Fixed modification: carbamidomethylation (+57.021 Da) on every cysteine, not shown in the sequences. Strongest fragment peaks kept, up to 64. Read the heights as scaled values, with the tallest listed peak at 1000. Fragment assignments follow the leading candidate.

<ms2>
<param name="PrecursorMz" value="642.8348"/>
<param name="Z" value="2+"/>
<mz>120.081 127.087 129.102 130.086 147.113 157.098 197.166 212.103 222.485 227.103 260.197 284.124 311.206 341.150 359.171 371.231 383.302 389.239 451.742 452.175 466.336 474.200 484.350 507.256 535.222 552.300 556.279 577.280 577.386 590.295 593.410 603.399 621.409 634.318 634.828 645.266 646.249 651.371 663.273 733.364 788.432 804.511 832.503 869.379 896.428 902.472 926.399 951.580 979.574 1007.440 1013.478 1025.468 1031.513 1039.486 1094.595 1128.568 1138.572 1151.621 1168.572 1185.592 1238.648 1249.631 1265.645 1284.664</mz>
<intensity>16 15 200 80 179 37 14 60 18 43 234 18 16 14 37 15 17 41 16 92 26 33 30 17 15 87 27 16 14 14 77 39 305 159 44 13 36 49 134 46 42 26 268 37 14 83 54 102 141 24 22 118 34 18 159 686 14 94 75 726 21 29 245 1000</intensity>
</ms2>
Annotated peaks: prec+ 1284.664 | y10+ 1185.592 | y9+ 1128.568 | y2+ 260.197 | a2+ 129.102 | y1+ 147.113 | prec-NH3++ 634.318 | b9+ 1025.468 | y4+ 552.300 | y7+ 902.472 | y1-NH3+ 130.086 | y10-NH3+ 1168.572 | y5+ 651.371 | b7+ 733.364 | internal PE 227.103 | y6+ 788.432 | y3+ 389.239 | b2+ 157.098 | y8+ 1031.513 | y9-NH3++ 556.279 | internal GPE 284.124 | y8-H2O++ 507.256 | y7++ 451.742 | y3-H2O+ 371.231 | b8+ 896.428
Proposed peptide: VGPENHVYELK
Probability correct: 99%
Calculated monoisotopic mass: 1283.6510 Da; Precursor error: +3.1 ppm; Explained intensity: 63%; Backbone bonds with an ion: 10 of 10; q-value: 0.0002; Stretches of unproven order: none

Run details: Sample from Arabidopsis thaliana. Enzymatic digestion was performed using trypsin. Mass spectrometer: Q Exactive HF. These are deconvoluted peaks, so an ion of higher charge, the precursor included, can appear at its 1+ m/z.